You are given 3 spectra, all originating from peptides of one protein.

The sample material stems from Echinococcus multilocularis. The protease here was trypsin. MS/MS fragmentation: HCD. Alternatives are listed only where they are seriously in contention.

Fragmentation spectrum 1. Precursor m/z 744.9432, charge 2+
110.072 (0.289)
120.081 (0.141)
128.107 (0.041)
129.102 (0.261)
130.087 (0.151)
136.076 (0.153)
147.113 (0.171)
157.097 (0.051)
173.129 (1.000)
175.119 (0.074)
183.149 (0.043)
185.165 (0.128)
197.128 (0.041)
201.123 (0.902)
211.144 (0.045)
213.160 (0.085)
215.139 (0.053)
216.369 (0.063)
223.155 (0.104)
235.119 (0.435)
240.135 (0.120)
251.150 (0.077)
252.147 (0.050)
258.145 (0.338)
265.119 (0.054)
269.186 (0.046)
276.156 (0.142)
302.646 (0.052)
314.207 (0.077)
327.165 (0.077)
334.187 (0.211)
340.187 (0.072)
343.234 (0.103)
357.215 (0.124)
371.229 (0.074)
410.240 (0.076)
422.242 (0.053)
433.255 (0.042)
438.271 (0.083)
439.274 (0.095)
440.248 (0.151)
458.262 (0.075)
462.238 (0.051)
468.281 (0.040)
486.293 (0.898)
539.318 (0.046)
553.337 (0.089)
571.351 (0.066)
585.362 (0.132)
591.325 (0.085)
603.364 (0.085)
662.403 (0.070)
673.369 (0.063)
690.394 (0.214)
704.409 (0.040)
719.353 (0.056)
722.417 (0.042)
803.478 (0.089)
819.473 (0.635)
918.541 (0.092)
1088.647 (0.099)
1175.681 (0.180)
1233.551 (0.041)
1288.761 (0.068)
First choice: TVISGLVPHVPIEK, confident, 99%
Peak annotations: 147.113 y1, 276.156 y2, 486.293 y4, 585.362 y5, 722.417 y6, 819.473 y7, 410.240 y7(2+), 918.541 y8, 1088.647 y10, 1175.681 y11, 1288.761 y12, 201.123 b2, 314.207 b3, 458.262 b5, 129.102 y1-H2O, 130.087 y1-NH3, 258.145 y2-H2O, 371.229 y3-H2O, 468.281 y4-H2O, 704.409 y6-H2O, 440.248 b5-H2O, 553.337 b6-H2O, 173.129 a2, 183.149 internal PI-CO, 185.165 internal VI-CO, 197.128 internal VP, 211.144 internal PI, 213.160 internal VI, 235.119 internal PH, 334.187 internal VPH, 340.187 internal PIE, 357.215 internal VISG, 433.255 internal VPHV, 673.369 internal PHVPIE, 110.072 H immonium

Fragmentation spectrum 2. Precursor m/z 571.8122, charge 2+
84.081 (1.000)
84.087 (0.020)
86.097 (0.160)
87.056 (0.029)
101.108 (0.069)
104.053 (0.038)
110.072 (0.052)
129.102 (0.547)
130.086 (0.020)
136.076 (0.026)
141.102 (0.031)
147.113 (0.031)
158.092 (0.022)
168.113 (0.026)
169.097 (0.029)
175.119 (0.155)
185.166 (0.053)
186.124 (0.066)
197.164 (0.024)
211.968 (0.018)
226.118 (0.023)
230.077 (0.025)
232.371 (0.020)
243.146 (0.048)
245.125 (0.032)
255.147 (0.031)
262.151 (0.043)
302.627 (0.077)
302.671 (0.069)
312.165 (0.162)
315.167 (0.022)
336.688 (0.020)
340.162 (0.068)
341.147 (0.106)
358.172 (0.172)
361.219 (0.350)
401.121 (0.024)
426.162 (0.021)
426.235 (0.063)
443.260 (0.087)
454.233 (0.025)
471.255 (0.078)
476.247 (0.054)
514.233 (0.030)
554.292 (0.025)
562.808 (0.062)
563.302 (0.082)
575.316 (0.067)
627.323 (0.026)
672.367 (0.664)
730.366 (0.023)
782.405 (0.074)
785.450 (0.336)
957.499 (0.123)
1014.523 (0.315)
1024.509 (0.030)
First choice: KGGDLPVDVSR, confident, 99%
Peak annotations: 175.119 y1, 262.151 y2, 361.219 y3, 476.247 y4, 575.316 y5, 672.367 y6, 336.688 y6(2+), 785.450 y7, 957.499 y9, 1014.523 y10, 186.124 b2, 243.146 b3, 358.172 b4, 471.255 b5, 782.405 b8, 158.092 y1-NH3, 245.125 y2-NH3, 168.113 b2-H2O, 169.097 b2-NH3, 226.118 b3-NH3, 340.162 b4-H2O, 341.147 b4-NH3, 454.233 b5-NH3, 101.108 a1, 443.260 a5, 562.808 precursor-H2O(2+), 563.302 precursor-NH3(2+), 230.077 internal GGD, 84.081 K-NH3 immonium, 86.097 L/I immonium

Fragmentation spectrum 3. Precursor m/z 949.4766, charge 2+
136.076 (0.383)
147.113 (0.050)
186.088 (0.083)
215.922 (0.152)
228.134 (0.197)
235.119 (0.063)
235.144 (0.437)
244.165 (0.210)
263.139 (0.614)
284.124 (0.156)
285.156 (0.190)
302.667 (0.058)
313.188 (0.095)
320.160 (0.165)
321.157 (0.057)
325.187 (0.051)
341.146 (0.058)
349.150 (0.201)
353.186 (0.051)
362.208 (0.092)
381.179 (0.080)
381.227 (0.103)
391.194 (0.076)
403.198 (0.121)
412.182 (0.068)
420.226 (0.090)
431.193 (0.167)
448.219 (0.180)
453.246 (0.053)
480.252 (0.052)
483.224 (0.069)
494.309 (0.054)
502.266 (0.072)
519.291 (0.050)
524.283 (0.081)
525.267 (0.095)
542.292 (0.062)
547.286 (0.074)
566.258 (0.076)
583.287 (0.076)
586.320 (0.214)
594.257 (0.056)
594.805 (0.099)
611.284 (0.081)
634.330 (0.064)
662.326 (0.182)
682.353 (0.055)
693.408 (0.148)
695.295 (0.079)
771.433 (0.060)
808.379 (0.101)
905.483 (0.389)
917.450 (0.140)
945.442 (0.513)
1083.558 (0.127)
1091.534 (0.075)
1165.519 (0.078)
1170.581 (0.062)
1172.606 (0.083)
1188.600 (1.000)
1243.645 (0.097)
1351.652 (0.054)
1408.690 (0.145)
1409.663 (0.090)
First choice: VYVQGYPGEPDAQLHPK, confident, 99%
Peak annotations: 147.113 y1, 244.165 y2, 381.227 y3, 494.309 y4, 693.408 y6, 905.483 y8, 453.246 y8(2+), 1188.600 y11, 594.805 y11(2+), 1351.652 y12, 1408.690 y13, 263.139 b2, 362.208 b3, 547.286 b5, 1170.581 y11-H2O, 235.144 a2, 519.291 a5, 186.088 internal QG, 228.134 internal VQ, 235.119 internal HP, 284.124 internal PGE, 285.156 internal VQG, 313.188 internal AQL, 349.150 internal QGY, 381.179 internal PGEP, 412.182 internal PDAQ, 448.219 internal YVQG, 525.267 internal PDAQL, 662.326 internal PDAQLH, 136.076 Y immonium

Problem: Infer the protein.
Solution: Aminoacyl tRNA synthase complex interacting (EmuJ_001100200, A0A068YIZ3).

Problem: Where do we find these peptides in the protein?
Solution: KGGDLPVDVSR (126-136), TVISGLVPHVPIEK (170-183), VYVQGYPGEPDAQLHPK (236-252).

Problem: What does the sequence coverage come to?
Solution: Together they cover 42 out of 299 residues (14%).